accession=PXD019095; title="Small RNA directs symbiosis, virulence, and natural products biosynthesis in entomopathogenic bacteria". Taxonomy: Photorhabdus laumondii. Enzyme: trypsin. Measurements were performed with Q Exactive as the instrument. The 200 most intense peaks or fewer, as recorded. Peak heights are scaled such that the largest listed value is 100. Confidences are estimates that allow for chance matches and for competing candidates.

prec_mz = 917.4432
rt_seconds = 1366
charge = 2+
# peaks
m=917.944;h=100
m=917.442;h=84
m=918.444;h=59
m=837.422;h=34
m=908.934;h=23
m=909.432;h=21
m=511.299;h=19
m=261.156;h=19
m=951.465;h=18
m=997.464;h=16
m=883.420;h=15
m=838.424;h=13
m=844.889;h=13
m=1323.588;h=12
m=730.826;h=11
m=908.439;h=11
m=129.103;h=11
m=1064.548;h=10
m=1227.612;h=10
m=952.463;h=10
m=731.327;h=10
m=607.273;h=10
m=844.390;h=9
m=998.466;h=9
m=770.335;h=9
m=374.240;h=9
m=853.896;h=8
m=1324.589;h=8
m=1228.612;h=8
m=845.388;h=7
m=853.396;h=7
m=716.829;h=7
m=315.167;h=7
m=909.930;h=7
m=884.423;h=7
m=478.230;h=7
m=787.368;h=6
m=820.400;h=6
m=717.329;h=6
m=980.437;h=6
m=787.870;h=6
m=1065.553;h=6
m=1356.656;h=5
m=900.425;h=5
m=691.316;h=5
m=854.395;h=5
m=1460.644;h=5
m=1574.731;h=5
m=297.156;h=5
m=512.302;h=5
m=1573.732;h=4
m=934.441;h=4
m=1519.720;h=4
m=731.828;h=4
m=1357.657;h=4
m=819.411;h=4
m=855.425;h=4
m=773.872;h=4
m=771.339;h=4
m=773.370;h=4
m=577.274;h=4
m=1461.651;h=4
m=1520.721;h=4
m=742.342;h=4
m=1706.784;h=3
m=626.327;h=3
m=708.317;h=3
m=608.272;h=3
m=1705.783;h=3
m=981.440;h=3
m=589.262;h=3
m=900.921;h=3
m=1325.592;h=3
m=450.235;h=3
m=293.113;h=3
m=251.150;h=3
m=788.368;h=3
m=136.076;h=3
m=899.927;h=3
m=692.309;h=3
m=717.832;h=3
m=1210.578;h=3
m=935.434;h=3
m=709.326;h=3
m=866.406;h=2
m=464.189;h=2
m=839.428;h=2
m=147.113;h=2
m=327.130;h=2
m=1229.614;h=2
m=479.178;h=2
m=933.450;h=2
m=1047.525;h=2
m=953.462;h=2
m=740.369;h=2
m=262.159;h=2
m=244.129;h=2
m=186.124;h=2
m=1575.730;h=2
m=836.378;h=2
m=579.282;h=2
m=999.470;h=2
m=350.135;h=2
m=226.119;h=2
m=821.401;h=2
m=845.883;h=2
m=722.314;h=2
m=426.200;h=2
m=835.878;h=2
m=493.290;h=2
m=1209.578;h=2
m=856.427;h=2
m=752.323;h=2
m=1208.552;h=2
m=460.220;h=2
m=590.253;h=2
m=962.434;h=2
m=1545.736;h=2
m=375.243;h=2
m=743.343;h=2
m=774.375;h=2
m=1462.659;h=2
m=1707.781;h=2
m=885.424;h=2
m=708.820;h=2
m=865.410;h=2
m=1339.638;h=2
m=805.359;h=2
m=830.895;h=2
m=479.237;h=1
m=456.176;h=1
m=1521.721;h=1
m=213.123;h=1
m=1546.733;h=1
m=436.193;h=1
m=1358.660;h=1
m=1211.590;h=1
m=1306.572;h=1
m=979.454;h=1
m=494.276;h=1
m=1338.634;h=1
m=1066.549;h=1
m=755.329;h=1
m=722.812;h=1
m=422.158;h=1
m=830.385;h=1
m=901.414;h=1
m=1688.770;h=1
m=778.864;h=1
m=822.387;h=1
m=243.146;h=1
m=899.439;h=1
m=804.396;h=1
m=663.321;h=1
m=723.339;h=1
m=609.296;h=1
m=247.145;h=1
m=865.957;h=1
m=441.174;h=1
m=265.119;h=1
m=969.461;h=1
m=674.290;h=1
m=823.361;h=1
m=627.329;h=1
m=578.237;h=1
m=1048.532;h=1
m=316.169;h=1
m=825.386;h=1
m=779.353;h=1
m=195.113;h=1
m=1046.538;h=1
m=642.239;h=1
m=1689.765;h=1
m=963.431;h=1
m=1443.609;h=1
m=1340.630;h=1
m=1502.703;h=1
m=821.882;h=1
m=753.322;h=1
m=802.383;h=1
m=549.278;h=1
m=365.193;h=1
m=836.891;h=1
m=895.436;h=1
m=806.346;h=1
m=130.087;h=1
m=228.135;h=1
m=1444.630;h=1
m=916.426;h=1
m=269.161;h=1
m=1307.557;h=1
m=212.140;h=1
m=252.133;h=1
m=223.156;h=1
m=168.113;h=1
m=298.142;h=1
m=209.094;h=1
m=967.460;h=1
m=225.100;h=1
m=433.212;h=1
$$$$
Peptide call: KGEYEYLNPNDHLNK
Conf.: 99%
Other contenders: none close
Mods: none; Molecular formula: C81H120N22O27; Intensity explained: 91%; Backbone bonds with an ion: 14 of 14; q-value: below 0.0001; From protein: Aspartate ammonia-lyase (aspA, A0A6L9JN08); Position in protein: 126-140; Observed mass: 1832.872 Da; Order taken from the database: none
Peak assignments: 129.103 is y1-H2O | 130.087 is y1-NH3 | 136.076 is imm Y | 147.113 is y1 | 168.113 is b2-H2O | 186.124 is b2 | 223.156 is HL-CO internal | 228.135 is LN internal | 243.146 is y2-H2O | 244.129 is y2-NH3 | 251.150 is HL internal | 261.156 is y2 | 262.159 is y2 13C | 265.119 is EY-CO internal | 293.113 is EY internal | 297.156 is b3-H2O | 298.142 is b3-NH3 | 315.167 is b3 | 316.169 is b3 13C | 327.130 is PND internal | 350.135 is GEY internal | 365.193 is HLN internal | 374.240 is y3 | 375.243 is y3 13C | 422.158 is EYE internal | 433.212 is b7-H2O++ | 441.174 is NPND internal | 450.235 is a4 | 456.176 is YEY internal | 460.220 is b4-H2O | 464.189 is PNDH internal | 478.230 is b4 | 479.178 is GEYE internal | 479.237 is b4 13C | 493.290 is y4-H2O | 494.276 is y4-NH3 | 511.299 is y4 | 512.302 is y4 13C | 577.274 is PNDHL internal | 579.282 is a5 | 589.262 is b5-H2O | 607.273 is b5 | 608.272 is b5 13C | 609.296 is y5-NH3 | 626.327 is y5 | 627.329 is y5 13C | 691.316 is PNDHLN internal | 692.309 is PNDHLN internal 13C | 722.314 is b12-NH3++ | 722.812 is b12-NH3++ 13C | 723.339 is y6-NH3 | 730.826 is b12++ | 731.327 is b12++ 13C | 731.828 is b12++ 13C2 | 740.369 is y6 | 742.342 is a6 | 743.343 is a6 13C | 752.323 is b6-H2O | 753.322 is b6-H2O 13C | 770.335 is b6 | 771.339 is b6 13C | 787.368 is b13++ | 787.870 is b13++ 13C | 788.368 is b13++ 13C2 | 819.411 is y7-H2O | 820.400 is y7-NH3 | 821.401 is y7-NH3 13C | 835.878 is b14-NH3++ | 836.378 is b14-NH3++ 13C | 836.891 is b14-NH3++ 13C2 | 837.422 is y7 | 838.424 is y7 13C | 839.428 is y7 13C2 | 844.390 is b14++ | 844.889 is y14-NH3++ | 845.388 is y14-NH3++ 13C | 845.883 is y14-NH3++ 13C2 | 853.396 is y14++ | 853.896 is y14++ 13C | 854.395 is y14++ 13C2 | 855.425 is a7 | 856.427 is a7 13C | 865.410 is b7-H2O | 883.420 is b7 | 884.423 is b7 13C | 885.424 is b7 13C2 | 908.439 is precursor-H2O++ | 908.934 is precursor-NH3++ | 909.432 is precursor-NH3++ 13C | 909.930 is precursor-NH3++ 13C2 | 917.442 is precursor++ | 917.944 is precursor++ 13C | 918.444 is precursor++ 13C2 | 933.450 is y8-H2O | 934.441 is y8-NH3 | 935.434 is y8-NH3 13C | 951.465 is y8 | 952.463 is y8 13C | 953.462 is y8 13C2 | 969.461 is a8 | 979.454 is b8-H2O | 980.437 is b8-NH3 | 981.440 is b8-NH3 13C | 997.464 is b8 | 998.466 is b8 13C | 999.470 is b8 13C2 | 1046.538 is y9-H2O | 1047.525 is y9-NH3 | 1048.532 is y9-NH3 13C | 1064.548 is y9 | 1065.553 is y9 13C | 1066.549 is y9 13C2 | 1208.552 is b10 | 1210.578 is y10-NH3 | 1211.590 is y10-NH3 13C | 1227.612 is y10 | 1228.612 is y10 13C | 1229.614 is y10 13C2 | 1323.588 is b11 | 1324.589 is b11 13C | 1325.592 is b11 13C2 | 1338.634 is y11-H2O | 1339.638 is y11-NH3 | 1340.630 is y11-NH3 13C | 1356.656 is y11 | 1357.657 is y11 13C | 1358.660 is y11 13C2 | 1443.609 is b12-NH3 | 1444.630 is b12-NH3 13C | 1460.644 is b12 | 1461.651 is b12 13C | 1462.659 is b12 13C2 | 1502.703 is y12-NH3 | 1519.720 is y12 | 1520.721 is y12 13C | 1521.721 is y12 13C2 | 1545.736 is a13 | 1546.733 is a13 13C | 1573.732 is b13 | 1574.731 is b13 13C | 1575.730 is b13 13C2 | 1688.770 is y14-NH3 | 1689.765 is y14-NH3 13C | 1705.783 is y14 | 1706.784 is y14 13C | 1707.781 is y14 13C2